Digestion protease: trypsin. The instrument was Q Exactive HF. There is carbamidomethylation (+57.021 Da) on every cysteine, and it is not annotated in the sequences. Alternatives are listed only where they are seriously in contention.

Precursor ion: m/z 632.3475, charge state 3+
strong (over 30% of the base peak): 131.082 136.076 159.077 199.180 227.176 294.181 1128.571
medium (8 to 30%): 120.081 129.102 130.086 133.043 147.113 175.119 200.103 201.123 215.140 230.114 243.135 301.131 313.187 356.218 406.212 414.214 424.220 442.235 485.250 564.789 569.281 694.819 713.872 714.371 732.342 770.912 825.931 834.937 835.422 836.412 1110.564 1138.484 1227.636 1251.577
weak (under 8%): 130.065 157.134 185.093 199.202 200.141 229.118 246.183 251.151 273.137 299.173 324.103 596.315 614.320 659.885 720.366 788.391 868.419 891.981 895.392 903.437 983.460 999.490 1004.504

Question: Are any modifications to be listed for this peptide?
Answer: No reportable modification.

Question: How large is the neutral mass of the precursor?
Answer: Mass (neutral) 1894.021 Da, computed as (m/z − 1.00728) × 3.

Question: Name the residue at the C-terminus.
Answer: K, lysine.

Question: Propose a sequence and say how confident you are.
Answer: LLEIAQVPKDHLEDFK [99%]

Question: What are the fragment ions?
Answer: immonium F at 120.081 | y1-H2O at 129.102 | y1-NH3 at 130.086 | y1 at 147.113 | a2 at 199.180 | b2 at 227.176 | y2 at 294.181 | internal AQV at 299.173 | internal IAQ at 313.187 | b3 at 356.218 | y9^2 at 564.789 | y10^2 at 614.320 | y12^2 at 713.872 | y12^2 isotope at 714.371 | internal PKDHLE at 720.366 | y6 at 788.391 | y14-H2O^2 at 825.931 | y14^2 at 834.937 | y9-H2O at 1110.564 | y9 at 1128.571 | y10 at 1227.636

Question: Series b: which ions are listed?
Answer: b2 and b3.